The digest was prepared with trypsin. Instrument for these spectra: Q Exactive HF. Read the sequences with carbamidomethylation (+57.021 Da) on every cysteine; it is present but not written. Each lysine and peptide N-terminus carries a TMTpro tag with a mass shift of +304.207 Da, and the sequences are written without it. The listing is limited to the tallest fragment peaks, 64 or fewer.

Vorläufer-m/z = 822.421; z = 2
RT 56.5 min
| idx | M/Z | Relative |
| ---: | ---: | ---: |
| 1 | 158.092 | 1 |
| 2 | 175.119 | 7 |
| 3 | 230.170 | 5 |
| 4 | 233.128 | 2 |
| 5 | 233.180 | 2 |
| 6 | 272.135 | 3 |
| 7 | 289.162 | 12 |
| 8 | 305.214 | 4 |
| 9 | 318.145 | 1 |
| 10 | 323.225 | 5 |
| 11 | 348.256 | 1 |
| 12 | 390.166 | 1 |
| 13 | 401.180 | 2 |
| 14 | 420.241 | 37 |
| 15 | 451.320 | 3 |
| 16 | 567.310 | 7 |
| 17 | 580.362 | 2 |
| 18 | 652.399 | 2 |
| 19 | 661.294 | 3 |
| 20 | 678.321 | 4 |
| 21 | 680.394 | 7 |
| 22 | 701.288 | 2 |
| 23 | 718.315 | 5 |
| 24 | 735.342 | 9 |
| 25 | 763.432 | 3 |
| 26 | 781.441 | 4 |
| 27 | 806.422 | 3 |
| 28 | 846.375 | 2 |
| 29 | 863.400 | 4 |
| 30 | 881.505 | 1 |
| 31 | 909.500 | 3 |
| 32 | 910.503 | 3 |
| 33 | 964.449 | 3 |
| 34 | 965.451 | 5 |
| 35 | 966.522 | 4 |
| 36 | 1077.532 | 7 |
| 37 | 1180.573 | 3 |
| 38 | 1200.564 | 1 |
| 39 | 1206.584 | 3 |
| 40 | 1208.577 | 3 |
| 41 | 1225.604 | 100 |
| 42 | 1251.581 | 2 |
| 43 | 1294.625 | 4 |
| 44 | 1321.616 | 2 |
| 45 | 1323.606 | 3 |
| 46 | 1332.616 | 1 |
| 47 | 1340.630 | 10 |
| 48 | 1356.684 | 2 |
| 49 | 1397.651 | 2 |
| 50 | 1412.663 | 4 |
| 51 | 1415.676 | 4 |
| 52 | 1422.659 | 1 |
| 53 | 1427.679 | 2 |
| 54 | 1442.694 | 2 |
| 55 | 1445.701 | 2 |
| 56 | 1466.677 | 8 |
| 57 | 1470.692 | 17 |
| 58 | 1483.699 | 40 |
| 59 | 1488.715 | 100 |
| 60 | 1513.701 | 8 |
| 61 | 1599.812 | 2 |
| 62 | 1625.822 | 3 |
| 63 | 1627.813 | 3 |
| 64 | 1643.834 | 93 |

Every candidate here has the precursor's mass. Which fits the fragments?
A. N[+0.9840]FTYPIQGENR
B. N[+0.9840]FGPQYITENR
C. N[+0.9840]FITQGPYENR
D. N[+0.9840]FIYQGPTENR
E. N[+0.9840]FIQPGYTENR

C, peptide N[+0.9840]FITQGPYENR. Matching b and y ions: 5 for A, 5 for B, 13 for C, 7 for D and 7 for E.

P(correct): 0.99
Peak labels:
y1-17: 158.092
y1: 175.119
y2-17: 272.135
y2: 289.162
whole tag: 305.214
int(GPY): 318.145
int(PYE): 390.166
y3-17: 401.180
b1: 420.241
b2: 567.310
a3: 652.399
y5-17: 661.294
y5: 678.321
b3: 680.394
y6-17: 718.315
y6: 735.342
b4-18: 763.432
b4: 781.441
y7-17: 846.375
y7: 863.400
a5: 881.505
b5: 909.500
b5 M+1: 910.503
y8: 964.449
b6: 966.522
y9: 1077.532
y10-18: 1206.584
p: 1643.834